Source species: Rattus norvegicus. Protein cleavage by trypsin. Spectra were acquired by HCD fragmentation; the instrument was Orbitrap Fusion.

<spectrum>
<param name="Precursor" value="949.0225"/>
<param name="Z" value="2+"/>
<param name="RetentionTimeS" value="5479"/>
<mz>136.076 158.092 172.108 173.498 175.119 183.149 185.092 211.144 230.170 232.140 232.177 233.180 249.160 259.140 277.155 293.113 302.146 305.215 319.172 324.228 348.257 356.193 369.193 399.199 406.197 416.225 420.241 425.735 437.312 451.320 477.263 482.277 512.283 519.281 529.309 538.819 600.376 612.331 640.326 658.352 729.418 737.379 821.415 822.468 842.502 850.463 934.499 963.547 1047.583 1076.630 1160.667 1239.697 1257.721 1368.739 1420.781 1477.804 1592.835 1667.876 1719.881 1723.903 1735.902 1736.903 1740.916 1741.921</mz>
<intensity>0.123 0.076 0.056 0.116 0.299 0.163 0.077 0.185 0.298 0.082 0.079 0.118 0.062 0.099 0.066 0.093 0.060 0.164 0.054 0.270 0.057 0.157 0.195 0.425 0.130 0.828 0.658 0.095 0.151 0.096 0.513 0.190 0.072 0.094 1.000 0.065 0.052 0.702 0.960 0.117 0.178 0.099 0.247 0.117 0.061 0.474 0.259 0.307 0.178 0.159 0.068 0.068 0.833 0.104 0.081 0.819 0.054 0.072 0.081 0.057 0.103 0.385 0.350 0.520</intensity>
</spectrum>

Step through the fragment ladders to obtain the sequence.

Given a precursor m/z of 949.0225 and a charge of 2+, the neutral mass equals 1896.030 Da.

y series (read from the C-terminus; start 19.018, water plus a proton):
y1 175.119: +156.101 = R
y2 232.140: +57.021 = G
y3 319.172: +87.032 = S
y4 416.225: +97.053 = P
y5 529.309: +113.084 = L/I
y6 658.352: +129.043 = E
y7 821.415: +163.063 = Y
y8 934.499: +113.084 = L/I
y9 1047.583: +113.084 = L/I
y10 1160.667: +113.084 = L/I
y11 1257.721: +97.054 = P
y12 1420.781: +163.060 = Y
y13 1477.804: +57.023 = G
Beyond the last y ion, up to the whole peptide (MH+): 419.23 = D with the terminal +304.21

Here is the b series, read from the N-terminus and starting from a proton (1.007):
b1 420.241: +419.234 = D with the terminal +304.21
b2 477.263: +57.022 = G
b3 640.326: +163.063 = Y
b4 737.379: +97.053 = P
b5 850.463: +113.084 = L/I
b6 963.547: +113.084 = L/I
b7 1076.630: +113.083 = L/I
b8 1239.697: +163.067 = Y
b9 1368.739: +129.042 = E

The peptide in the match is [TMTpro]-DGYPIILYEIPSGR, at 1896.032 Da by calculation. Telling L from I takes more than these masses.

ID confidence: 99%
Ion assignments: 136.076 is immonium Y, 158.092 is y1-NH3, 175.119 is y1, 183.149 is internal-PI-CO, 185.092 is internal-PS, 211.144 is internal-PI, 232.140 is y2, 249.160 is internal-LY-CO, 277.155 is internal-LY, 293.113 is internal-YE, 302.146 is y3-NH3, 305.215 is whole tag, 319.172 is y3, 324.228 is internal-PII, 399.199 is y4-NH3, 406.197 is internal-LYE, 416.225 is y4, 420.241 is b1, 437.312 is internal-PIIL, 477.263 is b2, 512.283 is y5-NH3, 519.281 is internal-ILYE, 529.309 is y5, 600.376 is internal-PIILY, 612.331 is a3, 640.326 is b3, 658.352 is y6, 729.418 is internal-PIILYE, 737.379 is b4, 821.415 is y7, 822.468 is a5, 850.463 is b5, 934.499 is y8, 963.547 is b6, 1047.583 is y9, 1076.630 is b7, 1160.667 is y10, 1239.697 is b8, 1257.721 is y11, 1368.739 is b9, 1420.781 is y12, 1477.804 is y13